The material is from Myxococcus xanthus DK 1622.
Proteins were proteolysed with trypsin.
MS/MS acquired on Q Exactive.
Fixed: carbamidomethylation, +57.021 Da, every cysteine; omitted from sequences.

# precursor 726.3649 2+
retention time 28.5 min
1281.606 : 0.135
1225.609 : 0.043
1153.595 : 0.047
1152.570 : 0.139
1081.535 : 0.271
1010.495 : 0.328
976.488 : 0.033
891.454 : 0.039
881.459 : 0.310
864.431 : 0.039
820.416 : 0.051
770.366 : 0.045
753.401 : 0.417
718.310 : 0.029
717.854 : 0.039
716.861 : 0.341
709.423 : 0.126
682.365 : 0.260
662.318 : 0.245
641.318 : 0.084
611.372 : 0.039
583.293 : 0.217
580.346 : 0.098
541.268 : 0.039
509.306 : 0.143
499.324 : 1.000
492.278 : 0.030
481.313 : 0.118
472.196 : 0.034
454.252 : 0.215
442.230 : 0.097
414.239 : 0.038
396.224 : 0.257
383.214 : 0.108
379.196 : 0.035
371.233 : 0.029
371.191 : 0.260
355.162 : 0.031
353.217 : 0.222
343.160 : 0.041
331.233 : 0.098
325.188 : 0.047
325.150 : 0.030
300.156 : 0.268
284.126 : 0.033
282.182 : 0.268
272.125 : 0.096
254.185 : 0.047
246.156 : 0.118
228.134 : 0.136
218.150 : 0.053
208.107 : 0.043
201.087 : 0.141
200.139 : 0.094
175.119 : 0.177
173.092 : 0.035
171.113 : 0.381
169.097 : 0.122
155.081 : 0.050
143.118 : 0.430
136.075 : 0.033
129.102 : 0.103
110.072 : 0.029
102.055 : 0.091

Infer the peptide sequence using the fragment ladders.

The neutral mass is 1450.715 Da for the 2+ precursor at m/z 726.3649.

y-ion series, C-terminus onward, starting at 19.018 (water plus a proton):
y1 175.119: +156.101 = R
y2 246.156: +71.037 = A
y3 383.214: +137.058 = H
y4 454.252: +71.038 = A
y5 583.293: +129.041 = E
y6 682.365: +99.072 = V
y7 753.401: +71.036 = A
y8 881.459: +128.058 = Q
y9 1010.495: +129.036 = E
y10 1081.535: +71.040 = A
y11 1152.570: +71.035 = A
y12 1281.606: +129.036 = E
The gap from the last y ion to the whole peptide (MH+) is 170.12, which corresponds to a gap that may be A + V, or G + L/I (this step gives no order)

b series | from N-terminus | start H+ (1.007):
b2 171.113: +170.106 = a gap that may be A + V, or G + L/I (this step gives no order)
b3 300.156: +129.043 = E
b4 371.191: +71.035 = A
b5 442.230: +71.039 = A
b ion 770.366: +328.136 = residues not identified by this step

Putting the steps together: (170.106 Da)EAAEQAVEAHAR. This is not a full sequence.

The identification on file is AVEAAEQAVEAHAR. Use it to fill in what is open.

AV accounts for the 170.106 gap (calc. 170.106).
Its calculated mass is 1450.716 Da, and the precursor gives 1450.715.

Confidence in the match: confident, 99%
Interpreted peaks: {"175.119": "y1 +R", "246.156": "y2 +A", "383.214": "y3 +H", "454.252": "y4 +A", "583.293": "y5 +E", "682.365": "y6 +V", "753.401": "y7 +A", "881.459": "y8 +Q", "1010.495": "y9 +E", "1081.535": "y10 +A", "541.268": "y10^2", "1152.570": "y11 +A", "1281.606": "y12 +E", "641.318": "y12^2", "171.113": "b2 +AV", "300.156": "b3 +E", "371.191": "b4 +A", "442.230": "b5 +A", "770.366": "b8 +EQA", "864.431": "y8-NH3", "143.118": "a2", "717.854": "precursor-NH3^2", "173.092": "internal EA-CO", "201.087": "internal EA", "272.125": "internal EAA", "102.055": "immonium E", "110.072": "immonium H"}